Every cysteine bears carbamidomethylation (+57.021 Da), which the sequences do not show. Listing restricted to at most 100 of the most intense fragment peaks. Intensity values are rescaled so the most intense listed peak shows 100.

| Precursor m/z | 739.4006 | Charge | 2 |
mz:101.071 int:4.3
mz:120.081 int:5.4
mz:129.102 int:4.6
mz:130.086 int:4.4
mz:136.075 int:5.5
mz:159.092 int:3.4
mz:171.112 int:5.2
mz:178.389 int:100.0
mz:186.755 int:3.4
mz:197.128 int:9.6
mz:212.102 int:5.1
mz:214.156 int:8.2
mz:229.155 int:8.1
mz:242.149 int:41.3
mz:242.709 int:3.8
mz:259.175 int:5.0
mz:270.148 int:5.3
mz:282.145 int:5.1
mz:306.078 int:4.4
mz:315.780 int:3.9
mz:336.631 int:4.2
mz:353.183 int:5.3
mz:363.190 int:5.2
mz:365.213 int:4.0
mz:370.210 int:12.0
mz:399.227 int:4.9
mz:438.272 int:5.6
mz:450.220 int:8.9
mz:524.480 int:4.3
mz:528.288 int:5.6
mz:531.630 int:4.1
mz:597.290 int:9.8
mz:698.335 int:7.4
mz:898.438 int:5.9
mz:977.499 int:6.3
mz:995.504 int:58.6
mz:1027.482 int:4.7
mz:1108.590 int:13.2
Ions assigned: 101.07 (a2), 120.08 (imm(F)), 129.10 (y1-H2O), 130.09 (y1-NH3), 214.16 (a3), 242.15 (b3), 353.18 (b4-NH3), 363.19 (y3), 370.21 (b4), 399.23 (int(PTVT)), 450.22 (y4), 597.29 (y5), 698.34 (y6), 977.50 (y9-H2O), 995.50 (y9), 1108.59 (y10)
Candidates, best first:
1. GAIQIPTVTFSSEK: 99%
Explained intensity: 49%; From protein: N-fatty-acyl-amino acid synthase/hydrolase PM20D1 (PM20D1, Q6GTS8); Protein positions: 57-70; Species: Homo sapiens; Precursor neutral mass: 1476.787 Da

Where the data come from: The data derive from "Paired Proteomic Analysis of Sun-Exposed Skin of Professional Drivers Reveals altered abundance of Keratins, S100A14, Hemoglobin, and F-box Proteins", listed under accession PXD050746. Biological source: Homo sapiens. The sample: material: facial skin (microdermabrasion sample). Proteolysis: trypsin. Precursors were fragmented using HCD; instrument: Orbitrap Fusion Lumos.